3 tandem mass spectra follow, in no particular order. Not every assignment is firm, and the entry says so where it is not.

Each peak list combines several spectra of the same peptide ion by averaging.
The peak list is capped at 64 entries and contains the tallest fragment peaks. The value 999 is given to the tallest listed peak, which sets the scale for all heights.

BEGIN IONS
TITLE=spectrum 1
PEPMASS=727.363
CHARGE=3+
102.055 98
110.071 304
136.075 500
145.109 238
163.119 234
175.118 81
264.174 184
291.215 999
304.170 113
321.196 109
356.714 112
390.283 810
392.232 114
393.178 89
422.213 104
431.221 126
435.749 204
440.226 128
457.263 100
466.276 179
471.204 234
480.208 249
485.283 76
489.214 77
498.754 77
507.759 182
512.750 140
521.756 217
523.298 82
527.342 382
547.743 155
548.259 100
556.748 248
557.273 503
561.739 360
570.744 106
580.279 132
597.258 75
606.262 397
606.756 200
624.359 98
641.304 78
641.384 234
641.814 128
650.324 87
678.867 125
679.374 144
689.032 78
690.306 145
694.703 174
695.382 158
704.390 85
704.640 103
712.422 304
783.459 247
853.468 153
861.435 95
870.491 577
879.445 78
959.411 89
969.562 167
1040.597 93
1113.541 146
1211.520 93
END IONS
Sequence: [iTRAQ4plex]-S[Phospho]RSFTSSYAVSAANHVK[iTRAQ4plex]
Certainty: toss-up
Could also be: [iTRAQ4plex]-SRS[Phospho]FTSSYAVSAANHVK[iTRAQ4plex], toss-up; [iTRAQ4plex]-SRSFTSS[Phospho]YAVSAANHVK[iTRAQ4plex], long shot; [iTRAQ4plex]-SRSFT[Phospho]SSYAVSAANHVK[iTRAQ4plex], long shot
The peaks do not settle the modification site.
Annotation (first sequence): 110.07 is immonium H, 136.08 is immonium Y, 145.11 is tag ion, 264.17 is y3^2, 291.22 is y1, 321.20 is y4^2, 356.71 is y5^2, 390.28 is y2, 392.23 is y6^2, 393.18 is b5-H2O^2, 422.21 is int ANHV, 435.75 is y7^2, 457.26 is b3-H3PO4, 480.21 is b7-H2O^2, 485.28 is y8^2, 489.21 is b7^2, 521.76 is b8-H3PO4^2, 527.34 is y3, 557.27 is b9-H3PO4^2, 561.74 is b8-H2O^2, 570.74 is b8^2, 597.26 is b9-H2O^2, 606.26 is b9^2, 606.76 is b9^2+i, 624.36 is y4-NH3, 641.38 is y4, 650.32 is b11-H3PO4^2, 690.31 is b11-H2O^2, 694.70 is prec-H3PO4^3, 712.42 is y5, 783.46 is y6, 853.47 is y7-NH3, 870.49 is y7, 879.45 is b7-H3PO4, 959.41 is b7-H2O, 969.56 is y8, 1040.60 is y9, 1113.54 is b9-H3PO4, 1211.52 is b9

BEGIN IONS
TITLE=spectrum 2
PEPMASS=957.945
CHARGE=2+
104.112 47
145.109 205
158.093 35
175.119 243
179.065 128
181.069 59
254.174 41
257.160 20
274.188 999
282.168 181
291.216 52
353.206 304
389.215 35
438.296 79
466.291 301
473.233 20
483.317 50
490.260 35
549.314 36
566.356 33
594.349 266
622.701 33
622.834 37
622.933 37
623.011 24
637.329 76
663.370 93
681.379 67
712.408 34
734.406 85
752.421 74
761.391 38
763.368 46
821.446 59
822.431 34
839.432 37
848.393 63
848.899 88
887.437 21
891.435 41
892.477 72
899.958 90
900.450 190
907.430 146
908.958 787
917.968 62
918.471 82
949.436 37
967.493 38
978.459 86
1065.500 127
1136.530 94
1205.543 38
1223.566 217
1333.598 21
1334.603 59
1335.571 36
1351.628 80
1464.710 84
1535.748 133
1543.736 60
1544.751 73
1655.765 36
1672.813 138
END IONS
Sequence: [iTRAQ4plex]-HALQSASAGSGS[Phospho]FTDVR
Certainty: likely
Could also be: [iTRAQ4plex]-HALQSASAGS[Phospho]GSFTDVR, long shot
The peaks do not settle the modification site.
Annotation (first sequence): 145.11 is tag ion, 158.09 is y1-NH3, 175.12 is y1, 254.17 is a1, 257.16 is y2-NH3, 274.19 is y2, 282.17 is b1, 353.21 is b2, 389.22 is y3, 438.30 is a3, 466.29 is b3, 473.23 is y4-NH3, 490.26 is y4, 566.36 is a4, 594.35 is b4, 637.33 is y5, 663.37 is b5-H2O, 681.38 is b5, 734.41 is b6-H2O, 752.42 is b6, 763.37 is y7-H3PO4, 821.45 is b7-H2O, 822.43 is b7-NH3, 892.48 is b8-H2O, 907.43 is y9-H3PO4, 908.96 is prec-H3PO4^2, 949.44 is prec-NH3^2, 967.49 is b9, 978.46 is y10-H3PO4, 1065.50 is y11-H3PO4, 1136.53 is y12-H3PO4, 1223.57 is y13-H3PO4, 1351.63 is y14-H3PO4, 1464.71 is y15-H3PO4, 1535.75 is y16-H3PO4, 1543.74 is b15-H3PO4, 1544.75 is b15-H3PO4+i

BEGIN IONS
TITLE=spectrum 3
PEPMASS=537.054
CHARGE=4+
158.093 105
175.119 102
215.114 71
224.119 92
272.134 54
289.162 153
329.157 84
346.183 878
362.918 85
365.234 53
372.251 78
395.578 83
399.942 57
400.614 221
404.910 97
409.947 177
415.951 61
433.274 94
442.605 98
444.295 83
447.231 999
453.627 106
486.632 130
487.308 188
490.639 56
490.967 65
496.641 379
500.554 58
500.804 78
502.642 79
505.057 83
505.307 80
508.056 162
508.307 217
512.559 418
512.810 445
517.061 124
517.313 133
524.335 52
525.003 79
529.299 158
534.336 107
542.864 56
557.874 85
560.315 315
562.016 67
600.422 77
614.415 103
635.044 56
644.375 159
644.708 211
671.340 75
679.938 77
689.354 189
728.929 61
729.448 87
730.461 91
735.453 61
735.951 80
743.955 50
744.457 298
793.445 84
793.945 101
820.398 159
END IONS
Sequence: [iTRAQ4plex]-RK[iTRAQ4plex]SS[Phospho]K[iTRAQ4plex]LIMELTGGGR
Certainty: likely
Could also be: [iTRAQ4plex]-RK[iTRAQ4plex]S[Phospho]SK[iTRAQ4plex]LIMELTGGGR, long shot
The peaks do not settle the modification site.
Annotation (first sequence): 158.09 is y1-NH3, 175.12 is y1, 215.11 is y2-NH3, 224.12 is y5^2, 272.13 is y3-NH3, 289.16 is y3, 329.16 is y4-NH3, 346.18 is y4, 365.23 is b4-H3PO4^2, 404.91 is b6^3, 442.61 is b7^3, 447.23 is y5, 512.56 is prec-H3PO4^4, 512.81 is prec-H3PO4^4+i, 529.30 is b9^3, 557.87 is b6-H3PO4^2, 560.32 is y6, 614.42 is b7-H3PO4^2, 679.94 is b8-H3PO4^2, 689.35 is y7, 728.93 is b8^2, 744.46 is b9-H3PO4^2, 793.45 is b9^2, 793.95 is b9^2+i, 820.40 is y8

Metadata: Species: Mus musculus. Fragmentation | HCD.